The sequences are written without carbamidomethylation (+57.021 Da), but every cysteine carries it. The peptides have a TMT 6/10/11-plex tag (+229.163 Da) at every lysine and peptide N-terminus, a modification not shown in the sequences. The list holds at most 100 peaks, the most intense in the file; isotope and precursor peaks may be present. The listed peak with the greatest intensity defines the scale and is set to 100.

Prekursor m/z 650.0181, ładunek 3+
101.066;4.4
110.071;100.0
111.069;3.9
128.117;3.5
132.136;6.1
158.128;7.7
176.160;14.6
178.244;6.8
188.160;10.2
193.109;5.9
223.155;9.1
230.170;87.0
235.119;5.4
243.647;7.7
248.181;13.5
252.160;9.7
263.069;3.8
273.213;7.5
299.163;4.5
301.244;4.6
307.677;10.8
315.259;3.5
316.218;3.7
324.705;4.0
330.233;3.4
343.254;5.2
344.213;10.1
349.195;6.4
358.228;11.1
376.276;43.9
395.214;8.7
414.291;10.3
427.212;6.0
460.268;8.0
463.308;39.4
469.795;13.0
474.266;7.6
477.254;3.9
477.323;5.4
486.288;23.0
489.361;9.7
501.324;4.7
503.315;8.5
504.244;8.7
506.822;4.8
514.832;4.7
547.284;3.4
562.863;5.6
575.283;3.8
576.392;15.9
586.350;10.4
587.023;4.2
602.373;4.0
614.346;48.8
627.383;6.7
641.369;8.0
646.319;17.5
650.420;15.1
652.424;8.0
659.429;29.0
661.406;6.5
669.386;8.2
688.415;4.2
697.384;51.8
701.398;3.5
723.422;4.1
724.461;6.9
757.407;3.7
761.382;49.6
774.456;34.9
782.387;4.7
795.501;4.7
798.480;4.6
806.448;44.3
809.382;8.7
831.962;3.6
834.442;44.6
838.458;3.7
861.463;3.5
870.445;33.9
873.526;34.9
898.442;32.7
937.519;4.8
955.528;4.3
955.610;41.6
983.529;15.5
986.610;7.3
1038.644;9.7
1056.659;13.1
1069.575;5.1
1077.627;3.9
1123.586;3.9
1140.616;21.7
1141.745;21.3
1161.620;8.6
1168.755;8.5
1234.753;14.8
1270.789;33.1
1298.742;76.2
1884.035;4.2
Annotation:
| m/z | ion |
|---|---|
| 376.28 | y1 +K |
| 463.31 | y2 +S |
| 576.39 | y3 +L |
| 723.42 | y4 +M(+15.99) |
| 838.46 | y5 +D |
| 937.52 | y6 +V |
| 358.23 | b1 +Q |
| 486.29 | b2 +Q |
| 614.35 | b3 +Q |
| 761.38 | b4 +M(+15.99) |
| 898.44 | b5 +H |
| 223.16 | y2-H2O++ |
| 659.43 | y4-CH4SO |
| 774.46 | y5-CH4SO |
| 873.53 | y6-CH4SO |
| 986.61 | y7-CH4SO |
| 697.38 | b4-CH4SO |
| 834.44 | b5-CH4SO |
| 547.28 | b7-NH3++ |
| 1161.62 | b8-CH4SO |
| 330.23 | a1 |
| 586.35 | a3 |
| 870.45 | a5 |
| 110.07 | H immonium |
| 230.17 | intact tag |
Possible peptides:
#1 QQQM(+15.99)HIVDM(+15.99)LSK (prob. 0.99)
PTMs: oxidation on M4 and oxidation on M9; Monoisotopic mass: 1947.0323 Da; Precursor mass error: +0.1 ppm; Bonds covered: 11 of 11; Protein: Afadin (AFDN, P55196); Protein positions: 1527-1538; Protein's organism: Homo sapiens

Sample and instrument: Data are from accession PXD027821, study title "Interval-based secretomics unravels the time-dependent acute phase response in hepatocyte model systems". The material is from Homo sapiens. The sample: material: secretome (cell culture supernatant). For digestion, trypsin was used. These spectra were measured on Q Exactive.